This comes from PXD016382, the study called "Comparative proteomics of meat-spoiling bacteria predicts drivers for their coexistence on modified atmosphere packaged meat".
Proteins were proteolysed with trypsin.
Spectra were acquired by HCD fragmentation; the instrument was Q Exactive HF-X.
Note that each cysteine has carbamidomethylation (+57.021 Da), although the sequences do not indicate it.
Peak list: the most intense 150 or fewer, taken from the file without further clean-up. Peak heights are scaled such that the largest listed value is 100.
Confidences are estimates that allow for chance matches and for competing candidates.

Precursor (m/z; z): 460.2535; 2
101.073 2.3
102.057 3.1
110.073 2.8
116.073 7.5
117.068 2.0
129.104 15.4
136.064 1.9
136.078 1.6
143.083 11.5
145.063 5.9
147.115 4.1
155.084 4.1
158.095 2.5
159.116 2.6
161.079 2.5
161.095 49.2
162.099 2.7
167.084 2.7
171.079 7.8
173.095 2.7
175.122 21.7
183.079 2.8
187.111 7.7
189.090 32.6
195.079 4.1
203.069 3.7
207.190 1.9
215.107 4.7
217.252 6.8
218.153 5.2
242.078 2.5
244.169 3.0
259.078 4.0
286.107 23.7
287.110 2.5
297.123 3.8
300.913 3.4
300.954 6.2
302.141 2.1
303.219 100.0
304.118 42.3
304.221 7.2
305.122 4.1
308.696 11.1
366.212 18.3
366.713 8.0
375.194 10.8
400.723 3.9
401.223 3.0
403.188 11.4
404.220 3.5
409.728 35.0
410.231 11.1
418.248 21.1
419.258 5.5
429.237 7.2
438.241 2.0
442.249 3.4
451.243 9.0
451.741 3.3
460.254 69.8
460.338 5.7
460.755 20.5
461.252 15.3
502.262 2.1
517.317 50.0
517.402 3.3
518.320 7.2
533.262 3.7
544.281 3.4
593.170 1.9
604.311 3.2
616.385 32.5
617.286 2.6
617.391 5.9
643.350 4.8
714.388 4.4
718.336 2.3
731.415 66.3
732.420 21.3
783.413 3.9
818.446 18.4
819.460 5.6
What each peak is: y1 +R = 175.122, y2 +K = 303.219, y3 +D = 418.248, y4 +V = 517.317, y5 +V = 616.385, y5++ = 308.696, y6 +D = 731.415, y6++ = 366.212, y7 +S = 818.446, y7++ = 409.728, b2 +TS = 189.090, b3 +D = 304.118, b4 +V = 403.188, b5 +V = 502.262, b6 +D = 617.286, y1-NH3 = 158.095, y6-NH3 = 714.388, y7-H2O++ = 400.723, b2-H2O = 171.079, b3-H2O = 286.107, a2 = 161.095, a4 = 375.194, precursor-H2O++ = 451.243, precursor++ = 460.254, internal-DV-CO = 187.111, internal-SD = 203.069, internal-DV = 215.107, internal-SDV = 302.141, a2 M+1 = 162.099, b3-H2O M+1 = 287.110, y2 M+1 = 304.221, b3 M+1 = 305.122, y6++ M+1 = 366.713, y7-H2O++ M+1 = 401.223, y7++ M+1 = 410.231, precursor-H2O++ M+1 = 451.741, precursor++ M+1 = 460.755, y4 M+1 = 518.320, y5 M+1 = 617.391, y6 M+1 = 732.420
First choice: TSDVVDKR
Estimated confidence: 99%
Modified residues: none
Chemical formula: C37H66N12O15
Calculated mass: 918.4771 Da
Precursor error: +16.7 ppm
Backbone bonds with an ion: 7 of 7
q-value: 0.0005
Protein's organism: Brochothrix thermosphacta
Cleavage: one end was not made by the enzyme